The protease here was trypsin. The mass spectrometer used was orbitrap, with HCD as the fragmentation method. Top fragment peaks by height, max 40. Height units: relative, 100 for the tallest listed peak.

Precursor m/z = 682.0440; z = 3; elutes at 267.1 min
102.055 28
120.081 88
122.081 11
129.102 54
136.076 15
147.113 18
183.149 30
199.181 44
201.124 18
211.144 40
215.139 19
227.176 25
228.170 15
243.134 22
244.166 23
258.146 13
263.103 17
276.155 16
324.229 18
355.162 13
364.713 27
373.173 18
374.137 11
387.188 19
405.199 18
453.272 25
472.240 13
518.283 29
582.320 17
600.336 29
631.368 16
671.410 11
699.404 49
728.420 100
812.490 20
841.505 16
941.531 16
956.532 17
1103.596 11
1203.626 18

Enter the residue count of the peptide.
Number of residues: 18.

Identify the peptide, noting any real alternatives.
#1 VKVGDTVIEFDLPLLEEK 99%

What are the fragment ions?
immonium E (102.055) | immonium F (120.081) | y1-H2O (129.102) | y1 (147.113) | internal-LL-CO (199.181) | internal-TV (201.124) | b2-NH3 (211.144) | internal-IE-CO (215.139) | internal-LL (227.176) | b2 (228.170) | internal-IE (243.134) | y2-H2O (258.146) | internal-FD (263.103) | y2 (276.155) | internal-LPL (324.229) | y6^2+ (364.713) | internal-VGDT (373.173) | y3-H2O (387.188) | y3 (405.199) | internal-PLLE (453.272) | y4 (518.283) | b6-H2O (582.320) | b6 (600.336) | y5 (631.368) | a7 (671.410) | b7 (699.404) | y6 (728.420) | b8 (812.490) | y7 (841.505) | b9 (941.531) | y8 (956.532) | y9 (1103.596) | b11 (1203.626)